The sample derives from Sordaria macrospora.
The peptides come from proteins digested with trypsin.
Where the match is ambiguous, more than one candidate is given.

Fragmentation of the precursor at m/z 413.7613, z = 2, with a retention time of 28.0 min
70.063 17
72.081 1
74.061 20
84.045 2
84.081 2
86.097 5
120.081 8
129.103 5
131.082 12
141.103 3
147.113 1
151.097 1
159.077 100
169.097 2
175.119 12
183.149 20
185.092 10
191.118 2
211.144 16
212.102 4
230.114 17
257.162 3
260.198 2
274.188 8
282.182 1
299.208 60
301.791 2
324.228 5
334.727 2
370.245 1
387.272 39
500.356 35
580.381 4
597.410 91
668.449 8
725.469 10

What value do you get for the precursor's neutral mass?
Multiplying (m/z − 1.00728) by 2 gives a neutral mass of 825.508 Da.

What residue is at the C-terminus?
It is arginine (R).

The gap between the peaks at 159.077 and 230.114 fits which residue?
The spacing of 71.037 matches alanine (A), whose residue mass is 71.037.

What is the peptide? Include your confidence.
TGAPLIVR (very high)

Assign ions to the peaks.
175.119 [y1], 274.188 [y2], 387.272 [y3], 500.356 [y4], 597.410 [y5], 299.208 [y5 2+], 668.449 [y6], 334.727 [y6 2+], 725.469 [y7], 159.077 [b2], 230.114 [b3], 257.162 [y2-NH3], 370.245 [y3-NH3], 580.381 [y5-NH3], 212.102 [b3-H2O], 74.061 [a1], 131.082 [a2], 141.103 [internal AP-CO], 169.097 [internal AP], 183.149 [internal PL-CO], 211.144 [internal PL], 282.182 [internal APL], 324.228 [internal PLI], 72.081 [imm. V], 86.097 [imm. L/I]

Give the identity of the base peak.
m/z 159.077 is b2: the first 2 residues (TG), charge 1+.

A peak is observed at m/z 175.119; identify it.
The annotation at m/z 175.119 is y1, which stands for the last residue (R), charge 1+.